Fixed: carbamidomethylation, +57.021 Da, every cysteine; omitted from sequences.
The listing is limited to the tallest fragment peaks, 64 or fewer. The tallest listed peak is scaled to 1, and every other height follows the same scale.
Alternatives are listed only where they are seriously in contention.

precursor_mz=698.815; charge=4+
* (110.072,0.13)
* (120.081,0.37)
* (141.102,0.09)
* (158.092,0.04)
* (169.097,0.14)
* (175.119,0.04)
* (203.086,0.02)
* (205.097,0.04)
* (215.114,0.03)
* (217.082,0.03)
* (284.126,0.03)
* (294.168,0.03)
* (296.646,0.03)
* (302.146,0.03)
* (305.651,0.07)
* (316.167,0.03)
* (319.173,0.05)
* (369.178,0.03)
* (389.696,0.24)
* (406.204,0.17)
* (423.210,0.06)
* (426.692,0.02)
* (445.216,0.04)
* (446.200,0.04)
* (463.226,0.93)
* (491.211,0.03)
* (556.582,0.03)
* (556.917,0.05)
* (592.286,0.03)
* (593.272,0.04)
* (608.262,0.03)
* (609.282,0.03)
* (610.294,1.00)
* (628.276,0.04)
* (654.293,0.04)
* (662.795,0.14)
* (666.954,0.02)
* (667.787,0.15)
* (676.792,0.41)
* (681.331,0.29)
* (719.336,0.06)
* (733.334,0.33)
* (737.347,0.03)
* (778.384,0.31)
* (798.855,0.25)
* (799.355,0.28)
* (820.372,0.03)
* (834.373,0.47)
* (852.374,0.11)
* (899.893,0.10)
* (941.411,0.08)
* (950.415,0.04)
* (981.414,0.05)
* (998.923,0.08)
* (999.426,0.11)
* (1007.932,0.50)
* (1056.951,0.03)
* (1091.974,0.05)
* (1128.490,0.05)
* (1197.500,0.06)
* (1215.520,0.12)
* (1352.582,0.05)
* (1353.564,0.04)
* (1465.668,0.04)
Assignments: y1 175.119; y3 319.173; y4 406.204; y5 463.226; y6 610.294; y6(2+) 305.651; y7 681.331; y8 778.384; y8(2+) 389.696; b2 294.168; b3 423.210; b5 737.347; b5(2+) 369.178; b6 852.374; b6(2+) 426.692; b7 981.414; b7(2+) 491.211; b8 1128.490; b9 1215.520; b9(2+) 608.262; b10 1352.582; b10(2+) 676.792; b11 1465.668; b11(2+) 733.334; b12(2+) 798.855; b13(2+) 834.373; b13(3+) 556.582; b14(2+) 899.893; b15(2+) 950.415; b16(2+) 1007.932; b18(2+) 1091.974; y1-NH3 158.092; y2-NH3 215.114; y3-NH3 302.146; y5-H2O 445.216; y5-NH3 446.200; y6-H2O 592.286; y6-NH3 593.272; y6-H2O(2+) 296.646; b5-H2O 719.336; b9-H2O 1197.500; b10-H2O(2+) 667.787; b15-H2O(2+) 941.411; b16-H2O(2+) 998.923; b16-NH3(2+) 999.426; internal PA-CO 141.102; internal PA 169.097; internal MA 203.086; internal FG 205.097; internal TD 217.082; internal DPA 284.126; internal IMA 316.167; imm H 110.072; imm F 120.081; b13(3+) isotope 556.917; b12(2+) isotope 799.355
Putative peptide: RHEWQDEFSHIMAMTDPAFGSSGR [high, 99%]
Modified residues: none
Elemental formula: C120H174N36O38S2
Matched intensity: 96%
Cleavages seen: 20 of 23
Source protein: F-box only protein 4 (FBXO4, Q9UKT5)
Organism: Homo sapiens

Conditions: The sample analysed here came from Homo sapiens. Cleavage enzyme: trypsin. Peptides were fragmented with HCD.